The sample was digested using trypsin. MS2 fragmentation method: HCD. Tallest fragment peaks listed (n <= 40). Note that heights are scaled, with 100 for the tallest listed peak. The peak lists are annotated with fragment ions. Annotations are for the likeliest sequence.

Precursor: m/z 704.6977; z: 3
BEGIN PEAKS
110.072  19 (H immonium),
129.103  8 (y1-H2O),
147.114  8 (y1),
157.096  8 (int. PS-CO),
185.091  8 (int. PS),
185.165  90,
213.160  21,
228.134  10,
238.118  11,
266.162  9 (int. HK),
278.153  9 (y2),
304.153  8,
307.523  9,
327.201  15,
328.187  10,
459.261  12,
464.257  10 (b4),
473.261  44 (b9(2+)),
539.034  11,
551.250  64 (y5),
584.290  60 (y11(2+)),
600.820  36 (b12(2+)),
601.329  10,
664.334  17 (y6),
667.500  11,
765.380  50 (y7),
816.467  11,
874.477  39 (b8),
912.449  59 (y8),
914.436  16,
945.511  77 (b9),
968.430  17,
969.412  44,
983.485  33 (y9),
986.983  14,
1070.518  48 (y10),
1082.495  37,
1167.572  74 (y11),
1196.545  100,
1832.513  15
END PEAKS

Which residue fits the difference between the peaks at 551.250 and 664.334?
The gap comes to 113.084. The residue that fits is leucine or isoleucine (L/I), residue mass 113.084.

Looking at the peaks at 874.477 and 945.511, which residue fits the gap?
Subtraction gives 71.034, which matches the residue mass of alanine (A) (71.037).

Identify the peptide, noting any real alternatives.
PTHKPIAEAPSAFTLGSEMK
Probability correct: 99%

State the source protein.
E3 SUMO-protein ligase RanBP2 (RANBP2, P49792), residues 1809 to 1828.